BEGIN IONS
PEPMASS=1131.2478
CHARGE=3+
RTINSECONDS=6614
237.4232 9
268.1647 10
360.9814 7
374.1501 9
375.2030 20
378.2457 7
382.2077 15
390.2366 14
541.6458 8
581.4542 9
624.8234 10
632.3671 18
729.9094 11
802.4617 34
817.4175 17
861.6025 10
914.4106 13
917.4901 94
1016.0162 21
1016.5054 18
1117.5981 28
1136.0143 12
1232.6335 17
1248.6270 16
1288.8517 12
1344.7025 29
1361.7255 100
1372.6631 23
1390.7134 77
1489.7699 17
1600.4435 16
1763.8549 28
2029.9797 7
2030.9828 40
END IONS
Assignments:
1361.7255 b12
917.4901 y9
1390.7134 y14
2030.9828 y20
802.4617 b7
1344.7025 b12-NH3
1763.8549 y17
1117.5981 y11
1016.0162 y20++
375.2030 b3
632.3671 y6
1489.7699 y15
1232.6335 y12
1248.6270 b11
382.2077 int. PAVN
390.2366 y4
624.8234 b11++
268.1647 int. PAV
374.1501 int. VNC(cam)
Peptide matches:
1. VFQVAKENNFALPAVNC(cam)VGTDSIN(deam)AVLETAAK	0.90
Mods: carbamidomethylation on C17 and deamidation on N24
Precursor mass error: +2.5 ppm
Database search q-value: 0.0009
Measured neutral mass: 3390.722 Da
Order not fixed by the main ion series: V1-Q3, V4-E7, N8-A11, P13-V15, N16-C17, G19-T20, S22-I23, N24-V26, L27-E28, T29-K32

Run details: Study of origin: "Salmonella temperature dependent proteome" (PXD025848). Sample species: Salmonella enterica subsp. enterica serovar Typhimurium str. 14028S. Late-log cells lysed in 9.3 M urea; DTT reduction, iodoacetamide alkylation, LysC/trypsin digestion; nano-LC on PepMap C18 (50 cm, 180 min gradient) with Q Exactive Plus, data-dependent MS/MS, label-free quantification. The sample: strain: 14028s (NCTC 12023); genotype: wild type; material: whole cell lysate; treatment: growth temperature 20 °C; medium: LB medium. Digest: trypsin.